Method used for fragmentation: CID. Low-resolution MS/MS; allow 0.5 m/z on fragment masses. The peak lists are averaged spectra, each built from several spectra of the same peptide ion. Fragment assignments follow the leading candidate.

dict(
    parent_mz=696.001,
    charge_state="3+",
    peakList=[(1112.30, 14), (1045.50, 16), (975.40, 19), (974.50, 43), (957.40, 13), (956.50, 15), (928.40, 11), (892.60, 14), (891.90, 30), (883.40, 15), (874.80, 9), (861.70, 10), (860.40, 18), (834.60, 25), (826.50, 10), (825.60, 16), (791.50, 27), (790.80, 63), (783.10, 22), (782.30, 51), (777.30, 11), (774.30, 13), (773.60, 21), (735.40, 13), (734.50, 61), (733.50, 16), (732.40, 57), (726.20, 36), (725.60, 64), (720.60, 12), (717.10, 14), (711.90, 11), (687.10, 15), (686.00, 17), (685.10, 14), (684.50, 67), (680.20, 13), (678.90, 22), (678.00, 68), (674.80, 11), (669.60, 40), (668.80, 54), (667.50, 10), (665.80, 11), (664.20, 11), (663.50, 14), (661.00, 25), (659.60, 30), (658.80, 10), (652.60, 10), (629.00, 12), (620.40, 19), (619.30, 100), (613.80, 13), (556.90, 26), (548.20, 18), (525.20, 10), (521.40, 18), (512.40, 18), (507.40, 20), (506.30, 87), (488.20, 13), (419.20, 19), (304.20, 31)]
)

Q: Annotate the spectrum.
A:
619.30  y_5+
506.30  y_4+
678.00  b_12++
725.60  b_13-H2O++
790.80  b_14++
734.50  b_13++
732.40  y_6+
668.80  b_12-H2O++
974.50  y_8+
304.20  y_2+
891.90  b_16++
556.90  b_10++
834.60  b_15++
507.40  y_4+ 13C
620.40  y_5+ 13C
975.40  y_8+ 13C
419.20  y_3+
860.40  y_7+
521.40  b_9++
512.40  b_9-H2O++
1045.50  y_9+
825.60  b_15-H2O++
733.50  y_6+ 13C
956.50  b_17++ or y_8-H2O+
488.20  y_4-H2O+
613.80  b_11++
928.40  b_8+

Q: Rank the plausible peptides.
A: EDHTLANM[Oxidation]LANQLLSDER, probability 99%

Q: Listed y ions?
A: y2, y3, y4, y5, y6, y7, y8 and y9.